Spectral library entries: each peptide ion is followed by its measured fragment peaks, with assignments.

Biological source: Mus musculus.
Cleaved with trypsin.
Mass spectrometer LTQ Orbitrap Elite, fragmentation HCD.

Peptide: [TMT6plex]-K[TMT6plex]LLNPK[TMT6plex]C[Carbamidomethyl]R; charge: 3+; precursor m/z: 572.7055
110.071 5
112.076 12
159.134 6
173.150 9
175.119 6 y1
175.156 6
176.159 10
183.077 10
188.160 13
230.171 100 whole tag
247.197 6
254.150 6
280.221 20
294.218 20 b1(2+)
336.763 27
350.761 25 b2(2+)
376.276 22
393.306 16
407.302 13 b3(2+)
429.304 8
430.303 12
433.307 7
450.328 7
464.323 12 b4(2+)
473.334 6
514.349 8
514.857 9
528.350 6
532.366 22
543.389 5
559.434 5 a1
567.029 7 p-NH3(3+)
567.365 12 p-NH3(3+) 13C
574.374 10
578.880 5
587.430 19 b1
592.876 7
661.410 12
700.521 6 b2
744.480 6
771.492 8 b7(2+)
771.982 9
772.443 7 y4-NH3
777.983 5
778.490 18
778.987 20
779.492 27
779.992 56
789.466 11 y4
813.589 6 b3
903.511 16 y5
927.653 6 b4
984.542 12
986.564 6
1016.602 8 y6
1129.667 8 y7
1130.685 6
1385.834 6
1398.864 6
1399.851 12
1400.853 15
1402.853 18
1407.872 6
1408.867 6
ID confidence: fairly confident

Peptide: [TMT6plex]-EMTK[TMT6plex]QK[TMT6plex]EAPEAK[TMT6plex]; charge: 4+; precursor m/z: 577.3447
110.071 10
136.076 6
155.118 5
159.134 18
176.160 15
188.160 19
218.150 8
227.103 4
230.170 100 whole tag
248.181 38
289.188 7
330.270 6
331.217 7 a1
358.229 5
359.212 17 b1
376.276 20 y1
447.315 24 y2
474.784 5 b4(2+)
490.254 7 b2
512.312 9
515.282 8
521.644 17 b7(3+)
535.993 7
536.327 8
545.322 7 b8(3+)
545.661 9 b8(3+) 13C
591.304 5 b3
611.696 6
620.692 5 b10(3+)
638.385 8
673.409 49 y4
688.901 7
689.908 7
693.071 10
693.735 6
702.902 15
710.749 4
711.085 8
711.407 9
716.421 10
716.749 64
717.084 92
724.424 7
724.924 8
726.417 6
738.420 13
744.447 23 y5
781.967 6 b7(2+)
851.466 9
873.491 10 y6
887.482 6
896.001 7
916.499 5
960.043 8
961.033 8
987.044 7
987.545 12
995.557 53
1009.557 5
1246.695 6
1247.676 5
1317.692 5
1319.712 5
1831.997 11
ID confidence: confident

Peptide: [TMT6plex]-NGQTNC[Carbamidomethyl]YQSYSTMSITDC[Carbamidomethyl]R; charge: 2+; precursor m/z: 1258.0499
112.087 5 immonium R-NH3
133.043 8 immonium C(cam)
136.076 11 immonium Y
158.093 5 y1-NH3
173.129 2
173.150 3
175.119 15 y1
175.157 2
176.160 3
186.153 3
188.160 5
203.061 2
216.099 3 int(TN)
223.108 2
230.171 37 whole tag
244.141 3
247.197 4
275.082 3 int(NC[Carbamidomethyl])
293.129 2
296.107 2
301.097 2
302.119 3 int(STM-H2O)
316.219 9 a1
318.124 15 y2-NH3
320.127 4 int(STM)
335.150 100 y2
337.148 5
344.214 20 b1
373.240 4 a2
389.148 3
401.235 14 b2
418.262 6
421.173 2
433.152 5 y3-NH3
450.179 5 y3
501.300 14 a3
529.295 17 b3
534.198 4 y4-NH3
551.226 6 y4
602.347 5 a4
630.343 8 b4
664.311 2 y5
716.394 2 a5
727.362 2 b5-NH3
744.387 10 b5
751.342 4 y6
813.413 2
859.396 2
876.423 8 a6
882.382 3 y7
904.418 9 b6
983.434 2 y8
1039.486 4 a7
1067.480 5 b7
1070.467 4 y9
1195.538 4 b8
1233.531 2 y10
1234.531 3 y10 13C
1282.584 3 b9
1320.568 3 y11
1448.633 2 y12
1449.613 2
1612.674 2
1772.725 2
ID confidence: confident

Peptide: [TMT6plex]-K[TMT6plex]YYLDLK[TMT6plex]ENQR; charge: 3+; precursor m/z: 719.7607
112.087 7 immonium R-NH3
136.076 5 immonium Y
155.127 8
156.123 4
157.133 5
159.134 10
173.150 8
175.119 26 y1
175.157 6
176.160 8
186.153 5
188.160 9
230.171 100 whole tag
247.197 6
248.181 7
301.209 7
303.178 5 y2
361.753 7
375.751 5 b2(2+)
376.280 7
400.194 6 y3-NH3
417.222 14 y3
429.301 4
433.313 5
443.284 9
457.281 8 b3(2+)
508.807 28 y6(2+)
525.331 5
539.332 6
559.434 5 a1
571.339 14 b5(2+)
587.430 12 b1
618.380 5
619.382 6
714.087 7 p-NH3(3+)
765.443 5
766.456 5
859.484 5
860.484 5
862.495 6
903.515 5 y5
964.550 5
983.538 7
987.560 5
991.561 7
992.064 11
999.076 5
999.580 8 y6-NH3
1000.074 29
1000.578 40
1016.609 16 y6
1077.640 8
1114.612 5 y7-NH3
1131.635 6 y7
1141.668 13 b5
1407.792 5 y9
1570.855 5 y10
1571.839 5
1824.991 5
1827.999 5
1831.998 5
1841.016 11
1845.021 12
1849.037 15
ID confidence: confident

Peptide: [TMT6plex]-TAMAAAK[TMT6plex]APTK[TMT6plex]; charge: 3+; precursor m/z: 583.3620
101.071 6
102.055 4
110.071 21
112.076 6
112.087 5
120.081 4
136.076 7
155.117 5
156.123 5
158.129 4
159.134 8
173.149 5
175.119 15
175.156 5
176.160 11
186.153 4
188.160 9
229.169 4
230.171 100 whole tag
248.181 9
266.693 5
287.193 4
303.224 5 a1
313.244 4
330.268 4
331.218 8 b1
359.725 13
376.276 16 y1
386.260 3
401.272 8
402.253 9 b2
433.299 3
477.322 5 y2
500.342 8 int(AAK[TMT6plex])
533.297 10 b3
552.337 9 b7(2+)
568.725 5
572.879 4 y7(2+)
574.376 23 y3
577.000 8
587.858 4 b8(2+)
599.414 5
604.338 10 b4
645.413 9 y4
673.927 3 y9(2+)
675.368 7 b5
709.432 4 y10(2+)
746.411 6 b6
759.964 3
763.436 4
773.521 5
774.005 4
786.448 8
795.013 10
795.482 25
945.540 7
986.623 4
1016.576 5
1028.603 5
1049.673 3
1414.847 3
1431.826 8
1432.859 7
1433.839 4
ID confidence: confident